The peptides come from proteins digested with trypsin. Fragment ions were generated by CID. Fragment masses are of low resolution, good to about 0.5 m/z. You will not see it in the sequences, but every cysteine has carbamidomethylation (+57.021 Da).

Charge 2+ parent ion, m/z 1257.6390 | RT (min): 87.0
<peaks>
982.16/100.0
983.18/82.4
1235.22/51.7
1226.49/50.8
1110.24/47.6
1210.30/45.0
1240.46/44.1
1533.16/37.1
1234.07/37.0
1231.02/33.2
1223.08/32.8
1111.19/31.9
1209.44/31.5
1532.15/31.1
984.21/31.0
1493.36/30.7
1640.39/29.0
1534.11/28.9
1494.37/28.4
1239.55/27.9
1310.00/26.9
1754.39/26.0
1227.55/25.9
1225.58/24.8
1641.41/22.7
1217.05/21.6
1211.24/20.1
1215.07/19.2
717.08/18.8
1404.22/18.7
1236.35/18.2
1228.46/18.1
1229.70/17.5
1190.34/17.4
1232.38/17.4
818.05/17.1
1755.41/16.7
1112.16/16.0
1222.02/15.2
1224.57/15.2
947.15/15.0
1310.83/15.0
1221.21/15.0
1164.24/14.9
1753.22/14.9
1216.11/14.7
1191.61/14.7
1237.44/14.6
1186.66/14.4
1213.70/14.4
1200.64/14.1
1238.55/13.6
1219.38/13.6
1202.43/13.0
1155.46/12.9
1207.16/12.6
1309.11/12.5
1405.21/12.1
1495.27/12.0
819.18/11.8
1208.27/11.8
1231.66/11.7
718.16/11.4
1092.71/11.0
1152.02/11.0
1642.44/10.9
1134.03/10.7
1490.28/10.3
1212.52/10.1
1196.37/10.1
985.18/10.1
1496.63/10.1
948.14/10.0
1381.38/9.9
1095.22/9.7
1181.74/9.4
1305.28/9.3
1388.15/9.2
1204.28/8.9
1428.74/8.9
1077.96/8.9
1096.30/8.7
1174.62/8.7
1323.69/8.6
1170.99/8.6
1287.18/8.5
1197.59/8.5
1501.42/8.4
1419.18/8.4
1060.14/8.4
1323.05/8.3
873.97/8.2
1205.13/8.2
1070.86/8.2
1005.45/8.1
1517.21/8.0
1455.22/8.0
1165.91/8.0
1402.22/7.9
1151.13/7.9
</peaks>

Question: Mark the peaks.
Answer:
- y6, 717.08
- y7, 818.05
- y8, 947.15
- y9, 1110.24
- y10, 1209.44
- y13, 1493.36
- y14, 1640.39
- y6 isotope, 718.16
- y8 isotope, 948.14
- y9 isotope, 1111.19
- y13 isotope, 1494.37
- y14 isotope, 1641.41

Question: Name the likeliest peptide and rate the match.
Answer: VSSTETGVIFGNIVYETSNVLER
Conf.: 98%